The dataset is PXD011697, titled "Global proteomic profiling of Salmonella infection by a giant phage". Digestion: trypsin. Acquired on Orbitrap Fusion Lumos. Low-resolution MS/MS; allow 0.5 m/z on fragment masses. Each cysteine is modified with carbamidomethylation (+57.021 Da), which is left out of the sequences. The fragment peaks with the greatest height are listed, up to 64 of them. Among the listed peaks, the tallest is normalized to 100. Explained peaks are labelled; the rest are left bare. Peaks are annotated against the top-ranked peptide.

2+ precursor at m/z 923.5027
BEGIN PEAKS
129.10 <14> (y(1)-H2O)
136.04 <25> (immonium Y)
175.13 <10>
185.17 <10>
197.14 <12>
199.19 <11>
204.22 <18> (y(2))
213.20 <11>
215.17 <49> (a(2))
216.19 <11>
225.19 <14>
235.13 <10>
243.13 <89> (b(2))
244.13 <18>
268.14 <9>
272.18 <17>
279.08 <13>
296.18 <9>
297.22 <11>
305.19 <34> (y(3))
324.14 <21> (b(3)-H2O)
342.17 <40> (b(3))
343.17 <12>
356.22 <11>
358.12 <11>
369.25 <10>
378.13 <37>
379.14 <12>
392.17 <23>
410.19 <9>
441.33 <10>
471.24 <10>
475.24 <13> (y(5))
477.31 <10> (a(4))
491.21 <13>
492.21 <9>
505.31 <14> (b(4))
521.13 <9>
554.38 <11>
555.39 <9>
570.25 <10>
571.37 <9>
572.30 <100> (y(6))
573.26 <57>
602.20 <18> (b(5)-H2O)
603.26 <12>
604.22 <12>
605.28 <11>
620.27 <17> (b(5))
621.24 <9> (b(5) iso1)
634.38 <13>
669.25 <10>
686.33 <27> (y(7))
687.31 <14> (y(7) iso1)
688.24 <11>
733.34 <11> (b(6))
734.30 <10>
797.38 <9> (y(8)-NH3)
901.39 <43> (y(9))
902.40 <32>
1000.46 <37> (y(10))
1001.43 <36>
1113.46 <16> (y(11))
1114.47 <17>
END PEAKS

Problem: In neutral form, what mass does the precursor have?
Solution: Neutral mass = 2 × (m/z − 1.00728) = 1844.991 Da.

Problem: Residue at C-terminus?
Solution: Lysine, written K.

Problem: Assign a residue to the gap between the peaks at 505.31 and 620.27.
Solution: Peak-to-peak difference 114.96; matches aspartate (D), residue mass 115.03.

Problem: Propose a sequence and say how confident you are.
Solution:
#1 ELVYDLIVSQNPGLTGK | 0.99

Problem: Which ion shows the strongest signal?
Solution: The ion y(6) accounts for m/z 572.30: the last 6 residues (PGLTGK), charge 1+.

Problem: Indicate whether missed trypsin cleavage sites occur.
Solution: Missed cleavages: none.

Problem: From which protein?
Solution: Virion structural protein (SPN3US_0237, G5DEY0), residues 10 to 26.

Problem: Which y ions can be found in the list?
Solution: y2, y3, y5, y6, y7, y9, y10 and y11.